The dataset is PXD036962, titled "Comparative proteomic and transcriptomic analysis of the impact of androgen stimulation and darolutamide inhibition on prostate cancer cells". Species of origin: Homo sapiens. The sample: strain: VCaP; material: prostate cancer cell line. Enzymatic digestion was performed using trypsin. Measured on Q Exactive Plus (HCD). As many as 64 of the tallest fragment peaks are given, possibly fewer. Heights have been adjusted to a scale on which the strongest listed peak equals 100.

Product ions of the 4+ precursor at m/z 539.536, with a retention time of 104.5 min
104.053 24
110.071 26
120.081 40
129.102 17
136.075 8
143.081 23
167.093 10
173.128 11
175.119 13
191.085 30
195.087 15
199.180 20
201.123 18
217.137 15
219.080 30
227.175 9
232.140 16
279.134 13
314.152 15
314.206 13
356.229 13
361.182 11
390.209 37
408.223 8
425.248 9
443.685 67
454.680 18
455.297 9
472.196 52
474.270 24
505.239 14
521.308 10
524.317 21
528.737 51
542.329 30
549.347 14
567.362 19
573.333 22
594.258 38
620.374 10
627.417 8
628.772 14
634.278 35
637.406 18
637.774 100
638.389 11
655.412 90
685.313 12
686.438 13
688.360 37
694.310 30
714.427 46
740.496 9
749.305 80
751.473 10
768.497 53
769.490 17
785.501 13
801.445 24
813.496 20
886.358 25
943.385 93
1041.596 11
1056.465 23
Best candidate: KNIVSLLLSMLGHDEDNTR 0.99
Mods: none; Elemental formula: C91H155N27O31S; Calculated monoisotopic mass: 2154.1103 Da; Protein match: Stalled ribosome sensor GCN1 (GCN1, Q92616); Protein positions: 2425-2443
Fragment annotation: 104.05 is immonium M, 110.07 is immonium H, 167.09 is int. GH-CO, 173.13 is int. SL-CO, 175.12 is y1, 191.09 is int. SM-CO, 195.09 is int. GH, 199.18 is int. LL-CO, 201.12 is int. SL, 219.08 is int. SM, 227.18 is int. LL, 314.21 is int. SLL, 356.23 is b3, 390.21 is y3, 443.69 is y7++, 455.30 is b4, 472.20 is y8++, 505.24 is y4, 524.32 is b5-H2O, 528.74 is y9++, 542.33 is b5, 594.26 is y10++, 627.42 is a6, 628.77 is y11-H2O++, 634.28 is y5, 637.41 is b6-H2O, 637.77 is y11++, 638.39 is b6-NH3, 655.41 is b6, 685.31 is y12-H2O++, 694.31 is y12++, 740.50 is a7, 749.31 is y6, 751.47 is b7-NH3, 768.50 is b7, 886.36 is y7, 943.39 is y8, 1056.47 is y9
Likely also present: RLPLSFVLDVLEGR, charge 3, m/z 538.65; its peaks: 232.14 is y2, 361.18 is y3, 474.27 is y4, 567.36 is b5, 573.33 is y5, 688.36 is y6, 714.43 is b6, 801.45 is y7, 813.50 is b7